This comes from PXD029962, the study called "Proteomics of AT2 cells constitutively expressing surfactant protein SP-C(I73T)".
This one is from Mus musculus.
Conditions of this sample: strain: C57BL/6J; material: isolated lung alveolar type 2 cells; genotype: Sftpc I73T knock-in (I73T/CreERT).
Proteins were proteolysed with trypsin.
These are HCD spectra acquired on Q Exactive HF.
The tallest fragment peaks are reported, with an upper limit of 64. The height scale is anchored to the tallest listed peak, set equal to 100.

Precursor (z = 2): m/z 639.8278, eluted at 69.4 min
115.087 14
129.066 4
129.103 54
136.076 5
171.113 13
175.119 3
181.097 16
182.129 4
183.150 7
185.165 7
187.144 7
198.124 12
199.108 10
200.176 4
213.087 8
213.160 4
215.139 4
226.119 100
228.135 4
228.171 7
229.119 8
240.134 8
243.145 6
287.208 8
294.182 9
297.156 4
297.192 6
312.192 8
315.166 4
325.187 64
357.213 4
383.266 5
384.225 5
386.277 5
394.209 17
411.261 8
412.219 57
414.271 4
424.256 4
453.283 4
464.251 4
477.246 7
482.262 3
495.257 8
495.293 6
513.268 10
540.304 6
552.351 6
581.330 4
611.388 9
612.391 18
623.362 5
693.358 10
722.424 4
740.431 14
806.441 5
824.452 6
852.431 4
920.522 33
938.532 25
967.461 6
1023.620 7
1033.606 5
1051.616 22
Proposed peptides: {"ITPDMTLQTMK": "90%"}
Formula: C54H95N13O18S2 | Calculated mass: 1277.6359 Da | Mass error: +4.0 ppm | Share of listed intensity explained: 12% | Bond coverage: 3 of 10 | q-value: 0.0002
Fragment matches:
129.103 → y1-H2O
294.182 → b3-H2O
312.192 → b3
187.144 → a2
967.461 → y8
852.431 → y7
215.139 → b2